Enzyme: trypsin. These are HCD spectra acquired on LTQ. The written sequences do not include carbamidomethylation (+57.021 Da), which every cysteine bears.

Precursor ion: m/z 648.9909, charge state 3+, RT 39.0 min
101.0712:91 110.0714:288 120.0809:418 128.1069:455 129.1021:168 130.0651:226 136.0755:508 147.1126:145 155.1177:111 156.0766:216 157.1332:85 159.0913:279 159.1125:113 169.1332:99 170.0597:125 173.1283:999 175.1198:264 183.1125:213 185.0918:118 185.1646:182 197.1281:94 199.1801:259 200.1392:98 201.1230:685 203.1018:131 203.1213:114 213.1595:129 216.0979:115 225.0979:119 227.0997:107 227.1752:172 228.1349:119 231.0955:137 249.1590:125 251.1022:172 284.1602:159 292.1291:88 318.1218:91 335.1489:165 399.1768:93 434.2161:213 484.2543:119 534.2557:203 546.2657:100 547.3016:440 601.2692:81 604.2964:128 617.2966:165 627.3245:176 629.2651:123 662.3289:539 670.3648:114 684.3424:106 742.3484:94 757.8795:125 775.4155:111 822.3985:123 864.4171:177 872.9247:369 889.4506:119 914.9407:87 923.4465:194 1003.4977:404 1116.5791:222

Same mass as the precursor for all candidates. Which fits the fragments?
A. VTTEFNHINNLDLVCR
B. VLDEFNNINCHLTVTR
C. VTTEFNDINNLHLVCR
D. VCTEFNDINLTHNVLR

Result: A, VTTEFNHINNLDLVCR.

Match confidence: secure, 99%
Marked peaks: immonium H 110.0714; immonium F 120.0809; a(2) 173.1283; y(1) 175.1198; b(2)-H2O 183.1125; TT-H2O internal 185.0918; LV-CO internal 185.1646; IN-CO internal 200.1392; b(2) 201.1230; TT internal 203.1018; LV internal 213.1595; IN internal 228.1349; TE internal 231.0955; b(3)-H2O 284.1602; y(2)-NH3 318.1218; y(2) 335.1489; FNH internal 399.1768; y(3) 434.2161; y(4) 547.3016; y(10)++ 627.3245; y(5) 662.3289; y(11)++ 684.3424; y(12)++ 757.8795; y(6) 775.4155; y(13)++ 822.3985; y(14)-NH3++ 864.4171; y(14)++ 872.9247; y(7) 889.4506; y(15)-NH3++ 914.9407; y(15)++ 923.4465; y(8) 1003.4977; y(9) 1116.5791